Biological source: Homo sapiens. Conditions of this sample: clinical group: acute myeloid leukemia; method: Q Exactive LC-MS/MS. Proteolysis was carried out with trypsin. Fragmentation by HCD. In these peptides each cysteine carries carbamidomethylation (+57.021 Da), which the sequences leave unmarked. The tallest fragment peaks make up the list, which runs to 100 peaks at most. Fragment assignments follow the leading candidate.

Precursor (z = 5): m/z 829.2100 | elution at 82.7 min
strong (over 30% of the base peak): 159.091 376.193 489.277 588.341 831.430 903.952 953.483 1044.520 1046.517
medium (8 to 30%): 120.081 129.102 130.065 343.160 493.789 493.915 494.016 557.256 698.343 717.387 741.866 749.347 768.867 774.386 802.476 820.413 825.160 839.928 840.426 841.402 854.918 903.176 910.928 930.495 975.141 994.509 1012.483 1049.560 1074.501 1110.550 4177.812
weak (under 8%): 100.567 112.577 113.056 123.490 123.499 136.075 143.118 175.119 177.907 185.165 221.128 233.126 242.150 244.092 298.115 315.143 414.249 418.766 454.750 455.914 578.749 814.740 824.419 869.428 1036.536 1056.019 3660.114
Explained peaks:
175.119 → y(1)
376.193 → y(3)
489.277 → y(4)
588.341 → y(5)
717.387 → y(6)
831.430 → y(7)
930.495 → y(8)
910.928 → y(17)^2+
557.256 → b(6)
749.347 → b(14)^2+
903.952 → b(17)^2+
953.483 → b(18)^2+
1046.517 → b(19)^2+
1110.550 → b(20)^2+
774.386 → b(21)^3+
841.402 → b(24)^3+
244.092 → internal-NE
315.143 → internal-WQ
343.160 → internal-LND
120.081 → imm F
159.091 → imm W
Best candidate: AADEVAEGKLNDHFPLVVWQTGSGTQTNMNVNEVISNR via the M+1 peak (90%)
Mods: none
Molecular formula: C177H278N52O61S
Explained intensity: 58%
Bonds covered: 15 of 37
From protein: Fumarate hydratase, mitochondrial (FH, P07954)
Residues: 123-160
Species: Homo sapiens
Residues whose order the peaks leave open: A1-A6, E7-F14, P15-V17, G22-G24, T25-N30, S36-N37